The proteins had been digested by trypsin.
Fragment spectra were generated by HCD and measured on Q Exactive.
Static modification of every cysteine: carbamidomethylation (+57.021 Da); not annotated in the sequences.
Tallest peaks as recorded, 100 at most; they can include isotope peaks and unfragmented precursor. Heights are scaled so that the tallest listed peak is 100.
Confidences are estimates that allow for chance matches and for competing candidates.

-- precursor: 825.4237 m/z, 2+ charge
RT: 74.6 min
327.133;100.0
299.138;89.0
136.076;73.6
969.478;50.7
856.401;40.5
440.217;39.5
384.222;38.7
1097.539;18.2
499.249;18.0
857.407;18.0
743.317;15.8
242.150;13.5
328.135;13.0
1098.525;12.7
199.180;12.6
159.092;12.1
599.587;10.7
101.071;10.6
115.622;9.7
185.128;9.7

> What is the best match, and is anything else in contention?
YYLIQLLEDDAQR[+10.0083] [0.99]

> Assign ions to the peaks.
b2 327.133
a2 299.138
Imm-Y 136.076
y8 969.478
y7 856.401
b3 440.217
y3 384.222
y9 1097.539
y4 499.249
y7+i 857.407
y6 743.317
internal-IQ 242.150
b2+i 328.135
Imm-Q 101.071
y1 185.128

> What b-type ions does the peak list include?
b2 and b3.

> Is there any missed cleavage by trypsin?
No missed sites.

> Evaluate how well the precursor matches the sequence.
Theoretical m/z = 825.4241, thus error = -0.5 ppm.